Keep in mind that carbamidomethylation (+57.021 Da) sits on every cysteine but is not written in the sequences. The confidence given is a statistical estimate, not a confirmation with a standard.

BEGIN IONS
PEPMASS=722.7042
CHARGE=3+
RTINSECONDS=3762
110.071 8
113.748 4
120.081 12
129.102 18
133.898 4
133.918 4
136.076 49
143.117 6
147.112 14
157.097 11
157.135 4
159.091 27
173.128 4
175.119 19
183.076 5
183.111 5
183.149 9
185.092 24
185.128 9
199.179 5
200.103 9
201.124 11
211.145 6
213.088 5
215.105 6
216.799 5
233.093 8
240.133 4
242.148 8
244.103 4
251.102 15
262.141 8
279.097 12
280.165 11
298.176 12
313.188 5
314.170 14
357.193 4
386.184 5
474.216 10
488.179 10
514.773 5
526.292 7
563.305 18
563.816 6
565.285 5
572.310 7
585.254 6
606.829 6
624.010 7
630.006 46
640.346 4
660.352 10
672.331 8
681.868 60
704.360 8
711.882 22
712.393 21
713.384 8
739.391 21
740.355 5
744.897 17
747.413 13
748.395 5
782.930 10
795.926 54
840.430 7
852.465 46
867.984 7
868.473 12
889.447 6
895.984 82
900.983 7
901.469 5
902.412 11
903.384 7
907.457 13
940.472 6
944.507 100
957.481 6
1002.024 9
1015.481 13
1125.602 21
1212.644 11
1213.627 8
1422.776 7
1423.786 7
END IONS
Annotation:
175.119	y1 +R
907.457	y7
681.868	y11++
739.391	y12++ +D
795.926	y13++ +L
852.465	y14++ +L
895.984	y15++ +S
944.507	y16++ +P
630.006	y16+++
1002.024	y17++ +D
279.097	b2 +YD
251.102	a2
157.097	int. PS-CO
173.128	int. SL-CO
183.111	int. SL-H2O
185.092	int. PS
201.124	int. SL
213.088	int. DP
215.105	int. DV
280.165	int. PSL-H2O
298.176	int. PSL
136.076	immonium Y
Peptide matches:
* YDPSLLDVRLSPNYVVCR - 0.99
Theoretical neutral mass: 2165.0939 Da
Intensity explained: 52%
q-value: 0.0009

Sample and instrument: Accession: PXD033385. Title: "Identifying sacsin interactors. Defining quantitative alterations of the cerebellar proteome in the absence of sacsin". Species in the dataset: Homo sapiens and Mus musculus. Peptides were generated by digestion with trypsin. The fragments were produced by HCD.